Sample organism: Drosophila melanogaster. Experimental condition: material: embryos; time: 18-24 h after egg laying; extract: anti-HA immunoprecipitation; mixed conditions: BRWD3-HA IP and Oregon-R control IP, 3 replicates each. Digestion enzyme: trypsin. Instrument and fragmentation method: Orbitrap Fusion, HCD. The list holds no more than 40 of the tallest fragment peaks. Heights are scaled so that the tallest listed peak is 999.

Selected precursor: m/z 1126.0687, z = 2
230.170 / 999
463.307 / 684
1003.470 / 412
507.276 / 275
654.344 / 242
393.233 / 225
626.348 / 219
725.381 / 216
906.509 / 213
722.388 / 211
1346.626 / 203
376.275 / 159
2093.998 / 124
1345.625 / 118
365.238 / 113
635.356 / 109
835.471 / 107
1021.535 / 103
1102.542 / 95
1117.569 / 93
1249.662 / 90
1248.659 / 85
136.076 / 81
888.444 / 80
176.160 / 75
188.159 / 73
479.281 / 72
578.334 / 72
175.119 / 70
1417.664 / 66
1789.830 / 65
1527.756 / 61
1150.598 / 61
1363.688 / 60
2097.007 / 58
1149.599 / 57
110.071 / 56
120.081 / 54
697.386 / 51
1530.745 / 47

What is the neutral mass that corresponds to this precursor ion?
2250.123 Da, where the mass equals 2 times (m/z − 1.00728).

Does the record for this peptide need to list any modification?
Yes, the peptide is modified: a TMT 6/10/11-plex tag on the N-terminus and a TMT 6/10/11-plex tag on K16.

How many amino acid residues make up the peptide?
Number of residues: 16.

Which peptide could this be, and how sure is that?
1. (+229.16)-YNFAYDVQDALSGDSK(+229.16) (prob. 99%)

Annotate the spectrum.
376.28,y1+
463.31,y2+
578.33,y3+
635.36,y4+
722.39,y5+
835.47,y6+
906.51,y7+
1021.54,y8+
1149.60,y9+
1248.66,y10+
1363.69,y11+
393.23,b1+
507.28,b2+
654.34,b3+
725.38,b4+
888.44,b5+
1003.47,b6+
1102.54,b7+
1345.63,b9+
365.24,a1+
479.28,a2+
626.35,a3+
697.39,a4+
120.08,immonium F
136.08,immonium Y
230.17,intact tag
1150.60,y9+ M+1
1249.66,y10+ M+1

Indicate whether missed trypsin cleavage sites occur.
Missed sites: 0.

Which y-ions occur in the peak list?
y1, y2, y3, y4, y5, y6, y7, y8, y9, y10 and y11.